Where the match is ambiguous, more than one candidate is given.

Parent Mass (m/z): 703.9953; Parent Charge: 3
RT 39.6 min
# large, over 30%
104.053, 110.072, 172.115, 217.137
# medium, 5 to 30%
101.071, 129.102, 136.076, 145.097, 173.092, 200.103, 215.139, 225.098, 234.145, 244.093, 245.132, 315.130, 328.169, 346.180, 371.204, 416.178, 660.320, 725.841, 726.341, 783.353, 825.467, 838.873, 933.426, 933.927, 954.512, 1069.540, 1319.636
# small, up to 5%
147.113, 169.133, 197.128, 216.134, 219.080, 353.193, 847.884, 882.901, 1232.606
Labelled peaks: y_1 +K (147.113), y_2 +S (234.145), y_3 +H (371.204), y_7 (825.467), y_8 +E (954.512), y_9 +D (1069.540), y_10 +Y (1232.606), y_11 +S (1319.636), y_11^2 (660.320), y_12^2 +M (725.841), y_13^2 +D (783.353), y_15^2 +AQ (882.901), y_16^2 +T (933.426), b_2 +ML (245.132), b_3 +T (346.180), y_1-H2O (129.102), y_2-H2O (216.134), y_3-H2O (353.193), y_14-NH3^2 (838.873), b_3-H2O (328.169), a_2 (217.137), int TA-CO (145.097), int TA (173.092), int LT-H2O (197.128), int AQ (200.103), int LT (215.139), int MS (219.080), int HS (225.098), int QD (244.093), int AQD (315.130), int TAQD (416.178), imm. Q (101.071), imm. M (104.053), imm. H (110.072), imm. Y (136.076), y_12^2 iso1 (726.341), y_16^2 iso1 (933.927)
Call: MLTAQDMSYDEARNLHSK, near certain
Formula: C87H140N26O31S2; Theoretical neutral mass: 2108.9619 Da; Intensity explained: 90%; Backbone bonds with an ion: 12 of 17; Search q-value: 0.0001; Protein match: Spectrin beta chain, non-erythrocytic 1 (Sptbn1, Q62261); Protein's organism: Mus musculus; Precursor neutral mass: 2108.964 Da

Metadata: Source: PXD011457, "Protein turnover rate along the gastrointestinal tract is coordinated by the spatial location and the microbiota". The sample derives from Mus musculus. Conditions of this sample: fraction: SAX fraction pH 3. Protease: trypsin. The spectra were recorded with HCD fragmentation.